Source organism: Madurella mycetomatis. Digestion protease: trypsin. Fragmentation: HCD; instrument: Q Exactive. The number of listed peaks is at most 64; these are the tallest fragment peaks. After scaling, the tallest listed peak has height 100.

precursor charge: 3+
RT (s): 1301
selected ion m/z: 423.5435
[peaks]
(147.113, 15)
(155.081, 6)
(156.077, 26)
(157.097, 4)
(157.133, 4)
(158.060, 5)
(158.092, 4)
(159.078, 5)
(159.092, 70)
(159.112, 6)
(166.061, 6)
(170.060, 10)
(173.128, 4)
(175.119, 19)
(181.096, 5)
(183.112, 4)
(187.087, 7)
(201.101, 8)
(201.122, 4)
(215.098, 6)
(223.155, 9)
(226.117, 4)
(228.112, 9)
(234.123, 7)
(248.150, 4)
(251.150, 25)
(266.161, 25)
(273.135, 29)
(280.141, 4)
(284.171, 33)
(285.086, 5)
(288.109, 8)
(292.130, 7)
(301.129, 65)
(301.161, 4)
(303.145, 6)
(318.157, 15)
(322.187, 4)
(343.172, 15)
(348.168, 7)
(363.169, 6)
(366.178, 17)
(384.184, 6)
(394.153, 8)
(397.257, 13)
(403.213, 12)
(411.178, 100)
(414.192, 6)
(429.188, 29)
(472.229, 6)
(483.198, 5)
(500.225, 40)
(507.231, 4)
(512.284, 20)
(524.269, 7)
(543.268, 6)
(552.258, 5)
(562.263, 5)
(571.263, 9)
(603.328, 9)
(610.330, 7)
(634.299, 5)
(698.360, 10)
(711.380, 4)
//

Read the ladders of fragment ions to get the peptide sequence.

Precursor record: m/z 423.5435 | charge 3+ | neutral mass 1267.609 Da.

Beginning at water plus a proton (19.018), read the y ions from the C-terminus:
y1 147.113: +128.095 = K
y2 284.171: +137.058 = H
y3 397.257: +113.086 = L/I
y4 512.284: +115.027 = D
y5 698.360: +186.076 = W
Intact peptide (MH+) less the final y ion: 570.26 = a gap, left open

With a proton (1.007) as the starting point, the b ladder from the N-terminus reads:
b2 301.129: +300.122 = a gap that fits H + Y, or N + W (order open)
b3 429.188: +128.059 = Q
b4 500.225: +71.037 = A
b5 571.263: +71.038 = A

Partial sequence: [gap 300.122]QAAWDLHK. L is written for L/I.

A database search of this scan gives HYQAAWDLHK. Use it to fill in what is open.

HY accounts for the 300.122 gap (calc. 300.122).
The peptide's calculated mass is 1267.610 Da.

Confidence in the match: 99%
Peak assignments: y1 +K at 147.113, y2 +H at 284.171, y3 +L at 397.257, y4 +D at 512.284, y5 +W at 698.360, b2 +HY at 301.129, b3 +Q at 429.188, b3^2 at 215.098, b4 +A at 500.225, b5 +A at 571.263, y2-H2O at 266.161, b3-H2O at 411.178, b4-NH3 at 483.198, a2 at 273.135, a4 at 472.229, a5 at 543.268, internal LH-CO at 223.155, internal LH at 251.150, internal YQ at 292.130, internal YQA at 363.169, internal DLH at 366.178, internal WDLH at 552.258, imm. W at 159.092